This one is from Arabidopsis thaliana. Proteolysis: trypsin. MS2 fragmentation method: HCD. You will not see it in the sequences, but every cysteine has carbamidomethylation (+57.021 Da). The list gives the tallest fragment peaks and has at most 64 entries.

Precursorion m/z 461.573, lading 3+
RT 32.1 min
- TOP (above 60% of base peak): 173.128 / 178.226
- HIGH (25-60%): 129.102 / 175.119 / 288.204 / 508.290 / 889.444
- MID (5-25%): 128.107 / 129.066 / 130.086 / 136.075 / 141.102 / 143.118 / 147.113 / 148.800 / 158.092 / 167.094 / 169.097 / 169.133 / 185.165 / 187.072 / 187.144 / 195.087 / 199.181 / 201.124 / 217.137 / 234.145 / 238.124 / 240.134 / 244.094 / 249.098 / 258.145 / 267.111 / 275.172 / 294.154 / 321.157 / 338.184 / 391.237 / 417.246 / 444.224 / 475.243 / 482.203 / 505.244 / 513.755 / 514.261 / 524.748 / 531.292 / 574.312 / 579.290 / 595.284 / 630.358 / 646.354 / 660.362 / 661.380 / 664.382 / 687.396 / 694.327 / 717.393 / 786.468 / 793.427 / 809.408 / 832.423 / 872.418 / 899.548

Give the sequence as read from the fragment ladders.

The precursor ion at m/z 461.573 carries charge 3+, so its neutral mass is 1381.697 Da.

y ions, from the C-terminus, starting at water plus a proton (19.018):
y1 175.119: +156.101 = R
y2 288.204: +113.085 = L/I
y3 417.246: +129.042 = E
y4 531.292: +114.046 = N
y5 630.358: +99.066 = V
y6 717.393: +87.035 = S
y7 832.423: +115.030 = D
y8 889.444: +57.021 = G
Intact peptide (MH+) less the final y ion: 493.26 = residues not identified by this step

Together the steps give {493.26}GDSVNELR, with each open stretch written as its mass. Leu and Ile weigh the same, so both are written L.

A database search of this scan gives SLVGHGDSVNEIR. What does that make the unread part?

SLVGH accounts for the 493.26 gap (calc. 493.265).
Whole peptide: calculated 1381.695 Da, measured 1381.697.

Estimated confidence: 99%
Annotated peaks: y1 (175.119), y2 (288.204), y3 (417.246), y4 (531.292), y5 (630.358), y6 (717.393), y7 (832.423), y8 (889.444), y9^2 (513.755), b2 (201.124), y1-NH3 (158.092), y4-NH3 (514.261), y8-NH3 (872.418), y9-NH3^2 (505.244), a2 (173.128)